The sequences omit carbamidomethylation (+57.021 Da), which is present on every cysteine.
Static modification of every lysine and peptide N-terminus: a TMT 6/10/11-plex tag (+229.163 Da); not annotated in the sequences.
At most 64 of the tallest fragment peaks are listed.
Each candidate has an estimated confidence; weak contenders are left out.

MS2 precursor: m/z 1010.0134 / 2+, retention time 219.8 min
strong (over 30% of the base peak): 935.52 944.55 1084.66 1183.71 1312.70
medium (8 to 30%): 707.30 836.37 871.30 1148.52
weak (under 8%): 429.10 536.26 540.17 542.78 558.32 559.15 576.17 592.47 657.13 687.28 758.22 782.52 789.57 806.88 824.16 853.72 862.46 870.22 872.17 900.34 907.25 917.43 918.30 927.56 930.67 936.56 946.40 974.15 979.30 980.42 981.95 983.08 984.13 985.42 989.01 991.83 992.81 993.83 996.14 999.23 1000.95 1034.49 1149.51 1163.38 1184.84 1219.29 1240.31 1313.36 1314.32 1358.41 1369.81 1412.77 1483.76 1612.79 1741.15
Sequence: LGEDNINVVEGNEQFI, probability 0.99
Chemical formula: C85[13C]4H140N21[15N]O31
Explained intensity: 56%
Bonds covered: 8 of 15
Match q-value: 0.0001
Precursor neutral mass: 2018.012 Da
Order not fixed by the main ion series: L1-I6, Q14-I16
Peaks accounted for:
| m/z | ion |
|---|---|
| 1084.66 | b8 |
| 1183.71 | b9 |
| 935.52 | y8 |
| 1312.70 | b10 |
| 836.37 | y7 |
| 871.30 | b6 |
| 1148.52 | y10 |
| 707.30 | y6 |
| 1483.76 | b12 |
| 1612.79 | b13 |
| 985.42 | b7 |
| 872.17 | b6+i |
| 918.30 | y8-17 |
| 1369.81 | b11 |
| 936.56 | y8+i |
| 917.43 | y8-18 |
| 1184.84 | b9+i |
| 1000.95 | prec-18^2 |
| 1149.51 | y10+i |

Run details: Taxonomy: Rattus norvegicus. Conditions of this sample: strain: Han Wistar (RjHan:WI); time: 12 weeks on diet; diet: CDAA and CSAA animals mixed in one TMT plex. Digested with trypsin. Spectra were recorded on Orbitrap Fusion Lumos using CID fragmentation. MS2 resolution: low (0.5 m/z tolerance).